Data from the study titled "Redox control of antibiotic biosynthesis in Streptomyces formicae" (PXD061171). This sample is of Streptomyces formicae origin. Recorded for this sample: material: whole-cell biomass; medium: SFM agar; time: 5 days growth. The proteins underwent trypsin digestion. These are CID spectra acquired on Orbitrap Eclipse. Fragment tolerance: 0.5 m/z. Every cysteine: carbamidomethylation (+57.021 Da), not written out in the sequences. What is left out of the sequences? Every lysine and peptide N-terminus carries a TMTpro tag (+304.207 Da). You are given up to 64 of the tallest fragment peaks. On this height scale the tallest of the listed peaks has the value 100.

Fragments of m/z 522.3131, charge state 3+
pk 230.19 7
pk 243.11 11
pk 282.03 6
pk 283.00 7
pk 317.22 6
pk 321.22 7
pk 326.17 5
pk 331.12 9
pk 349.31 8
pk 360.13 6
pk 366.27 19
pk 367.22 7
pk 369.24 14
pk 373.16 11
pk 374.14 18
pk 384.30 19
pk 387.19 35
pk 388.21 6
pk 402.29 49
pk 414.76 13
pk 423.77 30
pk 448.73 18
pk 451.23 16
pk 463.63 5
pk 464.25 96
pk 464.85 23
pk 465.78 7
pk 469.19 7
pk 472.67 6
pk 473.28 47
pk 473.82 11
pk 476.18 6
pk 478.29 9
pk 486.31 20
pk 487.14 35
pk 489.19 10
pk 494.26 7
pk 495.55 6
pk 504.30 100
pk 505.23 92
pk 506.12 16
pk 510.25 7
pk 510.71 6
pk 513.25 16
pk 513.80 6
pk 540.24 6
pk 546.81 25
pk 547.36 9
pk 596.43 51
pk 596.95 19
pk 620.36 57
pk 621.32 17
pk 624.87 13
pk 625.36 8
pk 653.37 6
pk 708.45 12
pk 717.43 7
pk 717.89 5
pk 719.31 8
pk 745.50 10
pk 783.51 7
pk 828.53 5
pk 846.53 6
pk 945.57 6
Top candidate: LVDLTVFVGGQL (strong, 90%)
Modified residues: only the fixed ones; Calculated monoisotopic mass: 1563.9197 Da; Error: -1.4 ppm; Intensity explained: 34%; Cleavages seen: 7 of 11; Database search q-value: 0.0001; Source protein: NAD-dependent glyceraldehyde-3-phosphate dehydrogenase (KY5_1871c, A0A291Q5A1); Organism: Streptomyces formicae; Measured neutral mass: 1563.917 Da; Order taken from the database: L1-L4, Q11-L12
Marked peaks: [(317.22, "y3+ +GQL"), (374.14, "y4+ +G"), (473.28, "y5+ +V"), (620.36, "y6+ +F"), (719.31, "y7+ +V"), (745.50, "b4+"), (846.53, "b5+ +T"), (945.57, "b6+ +V"), (546.81, "b7++ +F"), (596.43, "b8++ +V"), (624.87, "b9++ +G"), (653.37, "b10++ +G"), (243.11, "y2-NH3+"), (828.53, "b5-H2O+"), (464.25, "b6-H2O++"), (708.45, "b11-H2O++"), (621.32, "y6+ isotope")]